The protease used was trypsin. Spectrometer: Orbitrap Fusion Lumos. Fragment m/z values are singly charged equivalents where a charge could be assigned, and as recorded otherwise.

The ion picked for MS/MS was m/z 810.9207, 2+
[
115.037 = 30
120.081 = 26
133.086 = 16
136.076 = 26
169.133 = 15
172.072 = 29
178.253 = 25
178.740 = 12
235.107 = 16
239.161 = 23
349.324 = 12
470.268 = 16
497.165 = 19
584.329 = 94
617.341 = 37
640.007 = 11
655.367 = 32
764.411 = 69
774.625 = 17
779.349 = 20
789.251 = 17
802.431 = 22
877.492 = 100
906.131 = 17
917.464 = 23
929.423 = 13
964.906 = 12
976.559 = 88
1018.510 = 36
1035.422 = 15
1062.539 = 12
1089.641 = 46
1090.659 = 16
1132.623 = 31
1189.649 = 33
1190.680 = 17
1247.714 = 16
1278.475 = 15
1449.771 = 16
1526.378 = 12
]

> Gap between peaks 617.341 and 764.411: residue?
The gap comes to 147.070. The residue that fits is phenylalanine (F), residue mass 147.068.

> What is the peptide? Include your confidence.
GNSDGTLVLFFSDLK[Label:13C(6)15N(2)] 99%

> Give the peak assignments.
m/z 877.492: y7
m/z 976.559: y8
m/z 764.411: y6
m/z 1089.641: y9
m/z 617.341: y5
m/z 172.072: b2
m/z 120.081: Imm-F
m/z 1190.680: y10
m/z 1449.771: y13
m/z 1247.714: y11
m/z 235.107: int(FS)
m/z 470.268: y4